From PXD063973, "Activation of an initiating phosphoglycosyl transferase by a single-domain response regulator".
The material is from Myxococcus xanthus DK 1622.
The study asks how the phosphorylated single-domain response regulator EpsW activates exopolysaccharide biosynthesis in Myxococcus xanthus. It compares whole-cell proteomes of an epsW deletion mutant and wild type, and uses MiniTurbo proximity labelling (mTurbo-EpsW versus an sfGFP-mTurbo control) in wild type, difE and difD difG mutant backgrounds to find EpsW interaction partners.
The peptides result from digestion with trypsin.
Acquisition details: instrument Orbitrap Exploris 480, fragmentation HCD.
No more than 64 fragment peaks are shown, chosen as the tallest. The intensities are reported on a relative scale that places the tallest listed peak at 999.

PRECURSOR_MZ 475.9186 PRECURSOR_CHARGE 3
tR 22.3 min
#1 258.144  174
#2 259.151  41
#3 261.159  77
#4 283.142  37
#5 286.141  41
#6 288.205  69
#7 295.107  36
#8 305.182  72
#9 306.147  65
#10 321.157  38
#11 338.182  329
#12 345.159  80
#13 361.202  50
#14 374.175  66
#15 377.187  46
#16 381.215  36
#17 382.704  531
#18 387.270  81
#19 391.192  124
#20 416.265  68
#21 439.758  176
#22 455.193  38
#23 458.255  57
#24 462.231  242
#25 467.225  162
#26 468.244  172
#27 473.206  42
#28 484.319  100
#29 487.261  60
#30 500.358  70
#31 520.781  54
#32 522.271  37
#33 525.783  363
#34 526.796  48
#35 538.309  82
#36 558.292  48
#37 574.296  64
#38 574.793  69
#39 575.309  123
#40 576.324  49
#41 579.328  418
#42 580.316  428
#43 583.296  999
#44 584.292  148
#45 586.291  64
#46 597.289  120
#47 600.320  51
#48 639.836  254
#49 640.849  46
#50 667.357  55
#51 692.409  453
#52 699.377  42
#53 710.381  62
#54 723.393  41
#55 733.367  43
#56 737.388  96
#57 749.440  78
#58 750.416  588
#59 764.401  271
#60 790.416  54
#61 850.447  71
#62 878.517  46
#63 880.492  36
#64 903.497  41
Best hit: FIDGDKGILEYR (very strong)
Modified residues: none
Formula: C65H100N16O20
Calculated mass: 1424.7300 Da
Backbone bonds with an ion: 7 of 11
Protein match: Citrate synthase (gltA, Q1D6L0)
Protein positions: 62-73
Taxon: Myxococcus xanthus
Measured neutral mass: 1424.734 Da
Cleavage: one end was not made by the enzyme
Peak assignments: y2 at 338.182; y3 at 467.225; y6 at 750.416; y7 at 878.517; y7(2+) at 439.758; y9(2+) at 525.783; y10(2+) at 583.296; y11(2+) at 639.836; b2 at 261.159; y2-17 at 321.157; y10-18(2+) at 574.296; int IDG at 286.141; y10-18(2+) M+1 at 574.793